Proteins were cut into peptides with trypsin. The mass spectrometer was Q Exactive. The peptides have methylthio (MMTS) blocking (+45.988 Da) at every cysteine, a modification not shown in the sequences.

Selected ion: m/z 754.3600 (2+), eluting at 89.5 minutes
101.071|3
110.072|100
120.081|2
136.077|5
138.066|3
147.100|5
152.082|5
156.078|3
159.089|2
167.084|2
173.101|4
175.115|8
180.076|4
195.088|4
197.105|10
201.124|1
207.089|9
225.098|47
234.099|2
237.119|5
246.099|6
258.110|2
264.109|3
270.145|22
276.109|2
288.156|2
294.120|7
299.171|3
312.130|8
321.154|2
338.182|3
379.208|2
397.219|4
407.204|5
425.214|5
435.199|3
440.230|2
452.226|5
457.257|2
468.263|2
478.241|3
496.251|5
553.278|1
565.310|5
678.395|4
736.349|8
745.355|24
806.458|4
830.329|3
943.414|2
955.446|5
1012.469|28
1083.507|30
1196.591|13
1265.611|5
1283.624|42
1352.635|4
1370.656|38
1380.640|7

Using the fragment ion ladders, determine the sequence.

The precursor has m/z 754.3600 and charge 2+, which gives a neutral mass of 1506.705 Da.

y-ion ladder, read starting at the C-terminus, from H2O plus a proton (19.018):
y2 338.182: +319.164 = possibly R + Y (order not shown)
y3 452.226: +114.044 = N
y4 565.310: +113.084 = L/I
y5 678.395: +113.085 = L/I
y6 806.458: +128.063 = Q
y7 955.446: +148.988 = C(+45.99)
y8 1012.469: +57.023 = G
y9 1083.507: +71.038 = A
y10 1196.591: +113.084 = L/I
y11 1283.624: +87.033 = S
y12 1370.656: +87.032 = S
Gap between the last y ion and the whole peptide (MH+): 137.06 = H

b-ion series, N-terminus onward, starting at 1.007 (a proton):
b2 225.098: +224.091 = possibly H + S (order not shown)
b3 312.130: +87.032 = S
b4 425.214: +113.084 = L/I
b5 496.251: +71.037 = A
b6 553.278: +57.027 = G
b8 830.329: +277.051 = possibly C(+45.99) + Q (order not shown)
b9 943.414: +113.085 = L/I

Putting the steps together: HSSLAGCQLLN[gap 319.164]. This is not a full sequence. I and L are not distinguished.

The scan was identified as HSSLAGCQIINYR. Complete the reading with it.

319.164 = YR (calculated 319.164)
The whole peptide comes to 1506.707 Da, against 1506.705 measured.

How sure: 99%
Peaks accounted for: 338.18: y2 +YR | 452.23: y3 +N | 565.31: y4 +I | 678.40: y5 +I | 806.46: y6 +Q | 955.45: y7 +C | 1012.47: y8 +G | 1083.51: y9 +A | 1196.59: y10 +L | 1283.62: y11 +S | 1370.66: y12 +S | 225.10: b2 +HS | 312.13: b3 +S | 425.21: b4 +L | 496.25: b5 +A | 553.28: b6 +G | 830.33: b8 +CQ | 943.41: b9 +I | 321.15: y2-NH3 | 435.20: y3-NH3 | 1265.61: y11-H2O | 1352.64: y12-H2O | 207.09: b2-H2O | 294.12: b3-H2O | 407.20: b4-H2O | 478.24: b5-H2O | 197.11: a2 | 397.22: a4 | 745.36: parent-H2O²⁺ | 201.12: internal SL | 270.15: internal SSL-H2O | 288.16: internal SSL | 101.07: imm. Q | 110.07: imm. H | 136.08: imm. Y